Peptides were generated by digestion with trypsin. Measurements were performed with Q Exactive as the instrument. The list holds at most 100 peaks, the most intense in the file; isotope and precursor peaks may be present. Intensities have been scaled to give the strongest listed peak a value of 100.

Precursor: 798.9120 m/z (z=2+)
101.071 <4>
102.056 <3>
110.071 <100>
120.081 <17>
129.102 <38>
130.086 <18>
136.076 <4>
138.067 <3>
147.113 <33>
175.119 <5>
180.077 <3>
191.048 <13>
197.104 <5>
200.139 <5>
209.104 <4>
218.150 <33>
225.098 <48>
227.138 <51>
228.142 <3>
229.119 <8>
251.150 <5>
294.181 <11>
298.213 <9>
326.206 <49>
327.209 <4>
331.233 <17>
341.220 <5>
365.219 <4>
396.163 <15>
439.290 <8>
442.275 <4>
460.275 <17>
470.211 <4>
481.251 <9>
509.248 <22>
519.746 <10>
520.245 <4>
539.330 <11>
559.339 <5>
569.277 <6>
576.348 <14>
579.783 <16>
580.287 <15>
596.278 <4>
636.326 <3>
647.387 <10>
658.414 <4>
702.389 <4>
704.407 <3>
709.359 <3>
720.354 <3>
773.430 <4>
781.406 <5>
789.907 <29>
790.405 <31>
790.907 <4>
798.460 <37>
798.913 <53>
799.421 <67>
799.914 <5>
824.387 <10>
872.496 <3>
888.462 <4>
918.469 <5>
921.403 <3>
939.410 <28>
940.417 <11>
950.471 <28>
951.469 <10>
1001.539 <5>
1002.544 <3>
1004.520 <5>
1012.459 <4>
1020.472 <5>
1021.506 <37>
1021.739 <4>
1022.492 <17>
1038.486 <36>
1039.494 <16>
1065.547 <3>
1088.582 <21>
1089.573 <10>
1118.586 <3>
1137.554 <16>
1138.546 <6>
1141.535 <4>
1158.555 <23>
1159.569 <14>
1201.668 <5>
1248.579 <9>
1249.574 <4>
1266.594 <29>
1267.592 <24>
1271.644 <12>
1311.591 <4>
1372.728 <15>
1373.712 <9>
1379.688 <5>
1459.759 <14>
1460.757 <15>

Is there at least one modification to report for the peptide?
Negative.

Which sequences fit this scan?
HSGNISLDDVVEIAK [almost certain, 99%]

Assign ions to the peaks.
102.056 -> E immonium | 110.071 -> H immonium | 129.102 -> y1-H2O | 130.086 -> y1-NH3 | 147.113 -> y1 | 197.104 -> a2 | 200.139 -> y2-H2O | 218.150 -> y2 | 225.098 -> b2 | 229.119 -> internal LD | 331.233 -> y3 | 396.163 -> b4 | 460.275 -> y4 | 470.211 -> b9²⁺ | 481.251 -> a5 | 509.248 -> b5 | 519.746 -> b10²⁺ | 520.245 -> b10²⁺ isotope | 559.339 -> y5 | 569.277 -> b11²⁺ | 596.278 -> b6 | 658.414 -> y6 | 709.359 -> b7 | 773.430 -> y7 | 789.907 -> p-H2O²⁺ | 790.405 -> p-NH3²⁺ | 790.907 -> p-NH3²⁺ isotope | 798.913 -> p²⁺ | 799.421 -> p²⁺ isotope | 824.387 -> b8 | 888.462 -> y8 | 921.403 -> b9-H2O | 939.410 -> b9 | 940.417 -> b9 isotope | 1001.539 -> y9 | 1002.544 -> y9 isotope | 1020.472 -> b10-H2O | 1038.486 -> b10 | 1039.494 -> b10 isotope | 1088.582 -> y10 | 1137.554 -> b11 | 1201.668 -> y11 | 1248.579 -> b12-H2O | 1249.574 -> b12-H2O isotope | 1266.594 -> b12 | 1267.592 -> b12 isotope | 1372.728 -> y13 | 1379.688 -> b13 | 1459.759 -> y14 | 1460.757 -> y14 isotope